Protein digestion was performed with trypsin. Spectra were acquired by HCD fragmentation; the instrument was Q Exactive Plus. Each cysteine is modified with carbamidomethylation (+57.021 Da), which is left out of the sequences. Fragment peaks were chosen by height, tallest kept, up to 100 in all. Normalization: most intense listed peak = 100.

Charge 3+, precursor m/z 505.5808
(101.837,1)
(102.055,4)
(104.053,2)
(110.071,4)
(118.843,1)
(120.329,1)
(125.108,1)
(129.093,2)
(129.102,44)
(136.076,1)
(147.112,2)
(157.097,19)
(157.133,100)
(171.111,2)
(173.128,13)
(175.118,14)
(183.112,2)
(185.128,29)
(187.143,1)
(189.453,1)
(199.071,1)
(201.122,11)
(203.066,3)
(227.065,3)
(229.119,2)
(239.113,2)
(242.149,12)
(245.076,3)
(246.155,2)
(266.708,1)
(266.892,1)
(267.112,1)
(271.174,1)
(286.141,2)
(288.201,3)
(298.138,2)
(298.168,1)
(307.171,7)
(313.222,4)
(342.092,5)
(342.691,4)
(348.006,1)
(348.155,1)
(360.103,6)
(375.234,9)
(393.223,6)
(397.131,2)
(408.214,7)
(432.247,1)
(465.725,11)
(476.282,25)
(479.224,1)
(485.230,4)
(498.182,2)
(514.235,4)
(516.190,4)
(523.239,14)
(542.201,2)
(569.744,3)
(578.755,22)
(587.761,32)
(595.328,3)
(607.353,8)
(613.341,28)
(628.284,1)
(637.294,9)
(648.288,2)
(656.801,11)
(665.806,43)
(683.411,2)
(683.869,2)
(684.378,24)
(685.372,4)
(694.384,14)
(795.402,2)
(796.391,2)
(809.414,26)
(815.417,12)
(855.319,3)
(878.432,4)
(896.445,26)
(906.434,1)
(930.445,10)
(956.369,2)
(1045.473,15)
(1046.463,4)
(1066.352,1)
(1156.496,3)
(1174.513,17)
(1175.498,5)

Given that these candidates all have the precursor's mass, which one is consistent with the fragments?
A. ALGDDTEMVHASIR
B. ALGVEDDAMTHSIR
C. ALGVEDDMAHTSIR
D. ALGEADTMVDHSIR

Final answer: C, ALGVEDDMAHTSIR.

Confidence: very strong
Peak labels: {"Imm-E": 102.06, "Imm-M": 104.05, "Imm-H": 110.07, "int. GV-28": 129.10, "int. GV": 157.10, "a2": 157.13, "int. LG": 171.11, "y1": 175.12, "b2": 185.13, "int. ED-18": 227.07, "int. VE": 229.12, "int. HT": 239.11, "b3": 242.15, "int. ED": 245.08, "y2-17": 271.17, "int. GVE": 286.14, "y2": 288.20, "y5-18^2": 298.17, "y5^2": 307.17, "int. EDD-18": 342.09, "y6^2": 342.69, "int. EDD": 360.10, "y3": 375.23, "y7^2": 408.21, "y8^2": 465.73, "y4": 476.28, "y9-18^2": 514.24, "y9^2": 523.24, "y10-18^2": 578.76, "y10^2": 587.76, "y5-18": 595.33, "y5": 613.34, "y11-18^2": 628.28, "y11^2": 637.29, "y12-18^2": 656.80, "y12^2": 665.81, "y6": 684.38, "y7": 815.42, "y8": 930.45, "y9": 1045.47, "y10-18": 1156.50, "y10": 1174.51}
Probable co-eluting peptide: LSDSTIFAR (2+, m/z 505.27): b2 201.12, y2 246.16, y3 393.22, y5 607.35, y6 694.38, y7 809.41, y8 896.45